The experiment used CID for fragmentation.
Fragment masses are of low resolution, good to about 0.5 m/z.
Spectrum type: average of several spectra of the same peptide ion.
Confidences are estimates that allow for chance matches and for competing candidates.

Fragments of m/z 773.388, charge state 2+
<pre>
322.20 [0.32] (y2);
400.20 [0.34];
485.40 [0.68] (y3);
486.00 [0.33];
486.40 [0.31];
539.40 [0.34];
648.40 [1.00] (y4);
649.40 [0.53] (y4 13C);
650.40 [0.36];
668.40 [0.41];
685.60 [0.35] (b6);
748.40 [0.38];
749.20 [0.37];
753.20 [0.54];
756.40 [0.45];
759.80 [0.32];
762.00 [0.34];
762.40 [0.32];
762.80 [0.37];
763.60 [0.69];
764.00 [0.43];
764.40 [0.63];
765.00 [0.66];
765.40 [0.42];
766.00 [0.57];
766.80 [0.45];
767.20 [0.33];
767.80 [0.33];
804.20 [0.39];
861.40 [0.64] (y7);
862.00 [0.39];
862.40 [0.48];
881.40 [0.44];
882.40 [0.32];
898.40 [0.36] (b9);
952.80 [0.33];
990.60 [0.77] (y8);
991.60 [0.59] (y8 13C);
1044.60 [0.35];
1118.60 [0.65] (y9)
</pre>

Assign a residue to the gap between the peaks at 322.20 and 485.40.
A residue mass of 163.06, that of tyrosine (Y), matches the observed gap of 163.20.

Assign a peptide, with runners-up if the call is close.
VTNLQEGGVYYFR, 99%

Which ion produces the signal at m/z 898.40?
At m/z 898.40: b9, corresponding to the first 9 residues (VTNLQEGGV), charge 1+.